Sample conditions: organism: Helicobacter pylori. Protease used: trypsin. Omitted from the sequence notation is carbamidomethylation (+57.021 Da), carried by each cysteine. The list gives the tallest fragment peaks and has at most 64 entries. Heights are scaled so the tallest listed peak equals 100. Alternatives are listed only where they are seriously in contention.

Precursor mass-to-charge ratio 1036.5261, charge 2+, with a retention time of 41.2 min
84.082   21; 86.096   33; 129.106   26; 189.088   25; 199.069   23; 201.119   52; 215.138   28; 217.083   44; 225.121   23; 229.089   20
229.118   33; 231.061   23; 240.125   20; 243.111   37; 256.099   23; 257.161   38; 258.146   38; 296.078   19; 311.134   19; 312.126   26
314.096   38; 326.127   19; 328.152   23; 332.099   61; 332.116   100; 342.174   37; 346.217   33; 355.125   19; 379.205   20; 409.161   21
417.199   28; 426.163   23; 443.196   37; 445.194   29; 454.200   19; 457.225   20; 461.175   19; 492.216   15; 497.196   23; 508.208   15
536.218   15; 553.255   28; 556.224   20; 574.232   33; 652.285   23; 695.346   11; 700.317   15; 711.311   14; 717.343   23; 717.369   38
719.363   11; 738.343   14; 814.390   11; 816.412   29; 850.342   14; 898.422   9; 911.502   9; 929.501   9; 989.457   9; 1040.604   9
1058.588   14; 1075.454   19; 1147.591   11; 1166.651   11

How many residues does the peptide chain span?
Length: 18 residues.

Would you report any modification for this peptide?
No, nothing to report.

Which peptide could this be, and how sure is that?
TDDLELNNVEIVNQEAQK
Posterior probability: 99%

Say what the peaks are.
84.082 -> Imm-K-NH3; 86.096 -> Imm-L/I; 189.088 -> a2; 199.069 -> b2-H2O; 217.083 -> b2; 257.161 -> y2-H2O; 258.146 -> y2-NH3; 314.096 -> b3-H2O; 332.116 -> b3; 342.174 -> LNN internal; 346.217 -> y3; 417.199 -> a4; 445.194 -> b4; 457.225 -> y4-H2O; 556.224 -> b5-H2O; 574.232 -> b5; 700.317 -> y6-NH3; 717.343 -> y6; 814.390 -> y14(2+); 816.412 -> y7; 911.502 -> y8-H2O; 929.501 -> y8; 1058.588 -> y9